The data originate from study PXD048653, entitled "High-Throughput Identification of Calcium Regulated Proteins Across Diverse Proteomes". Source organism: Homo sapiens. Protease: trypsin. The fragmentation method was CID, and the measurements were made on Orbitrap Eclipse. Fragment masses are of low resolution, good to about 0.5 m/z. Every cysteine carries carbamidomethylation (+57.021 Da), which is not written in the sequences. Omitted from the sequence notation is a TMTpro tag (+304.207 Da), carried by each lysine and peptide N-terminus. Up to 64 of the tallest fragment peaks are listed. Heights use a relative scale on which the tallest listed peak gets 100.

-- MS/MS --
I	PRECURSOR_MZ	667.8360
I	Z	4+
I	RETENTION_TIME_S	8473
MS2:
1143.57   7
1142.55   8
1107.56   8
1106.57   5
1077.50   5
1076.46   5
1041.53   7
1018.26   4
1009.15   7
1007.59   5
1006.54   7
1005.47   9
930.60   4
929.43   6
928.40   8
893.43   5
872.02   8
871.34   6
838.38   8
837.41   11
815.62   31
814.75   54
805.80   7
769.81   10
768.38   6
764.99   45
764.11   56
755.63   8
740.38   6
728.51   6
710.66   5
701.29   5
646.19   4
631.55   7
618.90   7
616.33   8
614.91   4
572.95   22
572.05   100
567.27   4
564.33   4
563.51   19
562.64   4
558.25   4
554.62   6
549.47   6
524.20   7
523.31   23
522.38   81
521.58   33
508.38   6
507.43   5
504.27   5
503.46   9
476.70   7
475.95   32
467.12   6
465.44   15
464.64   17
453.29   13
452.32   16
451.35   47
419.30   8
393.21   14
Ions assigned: 451.35 = y1; 522.38 = y2; 523.31 = y2+i; 567.27 = b2; 572.05 = y7^2 or b7^2; 764.11 = y11^2 or b11^2; 768.38 = b4; 814.75 = y12^2; 837.41 = b12^2; 928.40 = b5; 1041.53 = b6
Potential peptides:
1. FDSNCITPGTEFMDNLAK (confidence 99%)
Modified residues: only the fixed ones; Share of listed intensity explained: 44%; Backbone bonds with an ion: 7 of 17; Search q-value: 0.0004; From protein: 5'-3' exoribonuclease 2 (XRN2, Q9H0D6); Position in protein: 155-172; Neutral mass: 2667.315 Da; Order taken from the database: F1-D2, S3-N4, T7-F12, M13-L16